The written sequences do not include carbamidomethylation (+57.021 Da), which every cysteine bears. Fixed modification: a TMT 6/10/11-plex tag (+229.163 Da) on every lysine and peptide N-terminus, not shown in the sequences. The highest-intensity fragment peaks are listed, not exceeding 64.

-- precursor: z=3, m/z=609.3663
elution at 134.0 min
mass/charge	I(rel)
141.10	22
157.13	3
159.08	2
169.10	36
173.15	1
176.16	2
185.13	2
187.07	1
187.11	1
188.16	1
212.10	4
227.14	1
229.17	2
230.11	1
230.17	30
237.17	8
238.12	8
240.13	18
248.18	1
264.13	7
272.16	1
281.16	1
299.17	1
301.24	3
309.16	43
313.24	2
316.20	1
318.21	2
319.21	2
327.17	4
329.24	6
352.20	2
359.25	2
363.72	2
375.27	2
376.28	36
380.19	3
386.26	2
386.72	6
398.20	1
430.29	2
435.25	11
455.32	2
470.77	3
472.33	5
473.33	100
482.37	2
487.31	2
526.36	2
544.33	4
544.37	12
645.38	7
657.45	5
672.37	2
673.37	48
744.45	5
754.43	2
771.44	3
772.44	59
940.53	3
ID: VTGGEVPAASALAPK, probability 0.99
Modifications: only the fixed ones
Formula: C76[13C]8H142N18[15N]2O24
Share of listed intensity explained: 79%
Cleavages seen: 11 of 14
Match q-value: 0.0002
Measured neutral mass: 1825.077 Da
Ions assigned: 376.28: y1, 473.33: y2, 237.17: y2++, 544.37: y3, 657.45: y4, 329.24: b1, 430.29: b2, 487.31: b3, 544.33: b4, 673.37: b5, 772.44: b6, 940.53: b8, 359.25: y1-NH3, 455.32: y2-H2O, 526.36: y3-H2O, 754.43: b6-H2O, 301.24: a1, 645.38: a5, 744.45: a6, 141.10: internal PA-CO, 157.13: internal AL-CO, 159.08: internal TG, 169.10: internal PA, 185.13: internal AL, 187.07: internal GE, 212.10: internal AAS-H2O, 230.11: internal AAS, 240.13: internal PAA, 272.16: internal SAL, 327.17: internal PAAS, 398.20: internal PAASA, 230.17: cleaved tag

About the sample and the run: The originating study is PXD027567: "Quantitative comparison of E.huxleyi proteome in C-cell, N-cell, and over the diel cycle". The sample was obtained from Emiliania huxleyi. Cleaved with trypsin. Instrument: Q Exactive HF; fragmentation: HCD.